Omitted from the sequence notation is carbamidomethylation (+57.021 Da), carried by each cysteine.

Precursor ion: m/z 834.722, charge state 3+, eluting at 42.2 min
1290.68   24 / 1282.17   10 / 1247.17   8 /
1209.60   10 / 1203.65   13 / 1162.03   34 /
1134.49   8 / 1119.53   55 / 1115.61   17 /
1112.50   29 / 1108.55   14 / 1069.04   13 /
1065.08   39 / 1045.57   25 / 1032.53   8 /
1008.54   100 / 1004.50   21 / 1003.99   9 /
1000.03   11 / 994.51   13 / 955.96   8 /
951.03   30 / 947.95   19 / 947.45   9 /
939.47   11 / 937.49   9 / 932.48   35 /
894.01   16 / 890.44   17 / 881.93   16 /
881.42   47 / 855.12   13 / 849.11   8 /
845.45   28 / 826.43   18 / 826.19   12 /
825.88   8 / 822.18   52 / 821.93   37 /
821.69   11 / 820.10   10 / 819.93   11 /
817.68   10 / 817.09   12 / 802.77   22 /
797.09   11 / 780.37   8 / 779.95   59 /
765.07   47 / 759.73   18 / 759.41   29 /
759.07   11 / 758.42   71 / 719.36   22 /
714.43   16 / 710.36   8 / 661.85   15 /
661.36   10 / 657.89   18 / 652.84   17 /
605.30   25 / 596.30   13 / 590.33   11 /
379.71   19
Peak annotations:
881.42 → y7
994.51 → y8 +I
947.95 → y16++
1004.50 → y17++ +L
1119.53 → y19++ +N[Deamidated]D
780.37 → y20+++ +T
Best candidate: YTN[Deamidated]DLGTEIEEIEIPEDHLDR
Confidence in the match: 70%
Measured neutral mass: 2501.144 Da

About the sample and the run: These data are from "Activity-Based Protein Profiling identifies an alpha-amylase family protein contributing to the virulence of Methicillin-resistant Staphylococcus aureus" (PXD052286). Species sampled: Staphylococcus aureus. Recorded for this sample: strain: USA300 JE2; material: cells; medium: tryptic soy agar with 100 mM MgCl2; time: 24 h growth; extract: streptavidin enrichment of probe-labelled proteins. Digested with trypsin. Spectra were acquired by CID fragmentation; the instrument was LTQ Orbitrap.